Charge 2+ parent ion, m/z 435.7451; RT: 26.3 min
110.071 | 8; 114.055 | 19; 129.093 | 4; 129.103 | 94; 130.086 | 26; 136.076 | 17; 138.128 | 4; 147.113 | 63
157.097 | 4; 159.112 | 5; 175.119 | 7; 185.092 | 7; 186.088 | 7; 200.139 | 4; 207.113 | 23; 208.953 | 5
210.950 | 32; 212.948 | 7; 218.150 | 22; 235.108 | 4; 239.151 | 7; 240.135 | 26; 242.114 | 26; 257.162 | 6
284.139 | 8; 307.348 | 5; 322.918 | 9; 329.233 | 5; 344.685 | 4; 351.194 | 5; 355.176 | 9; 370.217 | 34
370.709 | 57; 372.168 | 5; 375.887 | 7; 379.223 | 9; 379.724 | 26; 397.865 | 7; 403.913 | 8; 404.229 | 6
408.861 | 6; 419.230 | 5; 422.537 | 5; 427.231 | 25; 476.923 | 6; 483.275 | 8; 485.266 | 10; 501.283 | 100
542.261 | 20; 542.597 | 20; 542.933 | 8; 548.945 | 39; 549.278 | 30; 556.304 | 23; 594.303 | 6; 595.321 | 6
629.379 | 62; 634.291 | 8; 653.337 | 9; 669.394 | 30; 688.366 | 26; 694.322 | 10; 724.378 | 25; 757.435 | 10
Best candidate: (+42.01)-AQKPWAK (confidence 99%)
Mods: acetylation on the N-terminus | Chemical formula: C41H63N11O10 | Calculated mass: 869.4759 Da | Mass error: -0.3 ppm | Share of listed intensity explained: 52%
Fragment annotation: 147.11 y1 | 218.15 y2 | 404.23 y3 | 501.28 y4 | 629.38 y5 | 757.44 y6 | 379.22 y6(2+) | 114.06 b1 | 242.11 b2 | 653.34 b5 | 724.38 b6 | 129.10 y1-H2O | 130.09 y1-NH3 | 200.14 y2-H2O | 483.28 y4-H2O | 370.71 y6-NH3(2+) | 427.23 parent-NH3(2+) | 257.16 int QK | 284.14 int PW | 355.18 int PWA

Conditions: This one is from Homo sapiens. Protein digestion was performed with trypsin. The spectra were recorded with HCD fragmentation.